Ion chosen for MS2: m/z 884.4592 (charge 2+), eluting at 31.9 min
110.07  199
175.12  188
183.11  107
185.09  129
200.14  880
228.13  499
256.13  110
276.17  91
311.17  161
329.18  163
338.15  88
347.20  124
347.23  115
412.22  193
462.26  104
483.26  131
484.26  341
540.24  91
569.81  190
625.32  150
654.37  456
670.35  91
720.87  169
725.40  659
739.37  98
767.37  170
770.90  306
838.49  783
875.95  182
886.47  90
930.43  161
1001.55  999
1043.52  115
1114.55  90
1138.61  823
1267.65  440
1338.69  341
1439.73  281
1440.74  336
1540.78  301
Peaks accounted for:
- 110.07: imm(H)
- 175.12: y1
- 200.14: a2
- 228.13: b2
- 276.17: y2
- 311.17: b3-H2O
- 329.18: b3
- 338.15: int AEH
- 347.20: y3
- 412.22: b4-H2O
- 483.26: b5-H2O
- 484.26: y4
- 569.81: y10²⁺
- 625.32: y11-H2O²⁺
- 654.37: y6
- 725.40: y7
- 739.37: a7
- 767.37: b7
- 770.90: y14²⁺
- 838.49: y8
- 875.95: precursor-NH3²⁺
- 930.43: b8
- 1001.55: y9
- 1043.52: b9
- 1114.55: b10
- 1138.61: y10
- 1267.65: y11
- 1338.69: y12
- 1439.73: y13
- 1440.74: y13+i
- 1540.78: y14
Candidates, best first: {"NITTAEHYLAGIHATR": 0.99}
PTMs: none
Chemical formula: C77H122N24O24
Monoisotopic mass: 1766.9064 Da
Share of listed intensity explained: 91%
Backbone bonds with an ion: 13 of 15
Order not fixed by the main ion series: N1-I2, G11-I12

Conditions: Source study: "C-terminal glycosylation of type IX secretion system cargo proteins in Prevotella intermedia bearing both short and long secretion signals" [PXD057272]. This sample is of Prevotella intermedia ATCC 25611 = DSM 20706 origin. Sample details: strain: ATCC 25611; medium: brain-heart infusion and tryptic soy broth with hemin, vitamin K and cysteine; time: 24 h growth. Protease used: trypsin. Analysis was carried out on Orbitrap Fusion Lumos.